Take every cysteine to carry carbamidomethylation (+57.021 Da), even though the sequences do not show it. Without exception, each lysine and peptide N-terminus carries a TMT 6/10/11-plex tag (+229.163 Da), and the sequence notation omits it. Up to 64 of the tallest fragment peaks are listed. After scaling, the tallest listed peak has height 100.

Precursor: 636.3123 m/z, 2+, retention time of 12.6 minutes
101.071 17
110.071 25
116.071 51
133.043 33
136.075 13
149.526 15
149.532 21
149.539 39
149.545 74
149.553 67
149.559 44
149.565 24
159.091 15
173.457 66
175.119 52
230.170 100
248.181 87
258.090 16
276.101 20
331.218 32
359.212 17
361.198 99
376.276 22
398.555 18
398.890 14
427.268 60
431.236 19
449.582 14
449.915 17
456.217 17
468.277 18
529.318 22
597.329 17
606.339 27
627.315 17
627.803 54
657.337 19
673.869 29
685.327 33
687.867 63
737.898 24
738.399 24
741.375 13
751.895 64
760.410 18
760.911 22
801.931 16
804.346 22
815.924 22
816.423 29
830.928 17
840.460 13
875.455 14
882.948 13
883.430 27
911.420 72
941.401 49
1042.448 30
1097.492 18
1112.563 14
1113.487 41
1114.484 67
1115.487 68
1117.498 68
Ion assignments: y1 = 175.119, y2 = 361.198, y6 = 804.346, y7 = 941.401, b1 = 331.218, b2 = 468.277, b4 = 685.327, b6 = 911.420, b6^2+ = 456.217, b7 = 1097.492, a4 = 657.337, a6 = 883.430, prec-NH3^2+ = 627.803, imm H = 110.071, imm C(cam) = 133.043, imm W = 159.091, tag ion = 230.170
ID: THGCPEWR 95%
Molecular formula: C52[13C]4H83N16[15N]O15S
Precursor mass error: +1.6 ppm
Matched intensity: 32%
Taxon: Homo sapiens
Observed mass: 1270.610 Da

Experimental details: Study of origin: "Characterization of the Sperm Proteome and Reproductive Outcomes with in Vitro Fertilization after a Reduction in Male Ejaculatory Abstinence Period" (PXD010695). Species: Homo sapiens. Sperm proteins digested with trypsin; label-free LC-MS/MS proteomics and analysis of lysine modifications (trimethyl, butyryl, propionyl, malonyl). Digest: trypsin. Precursors were fragmented using HCD; instrument: Orbitrap Fusion.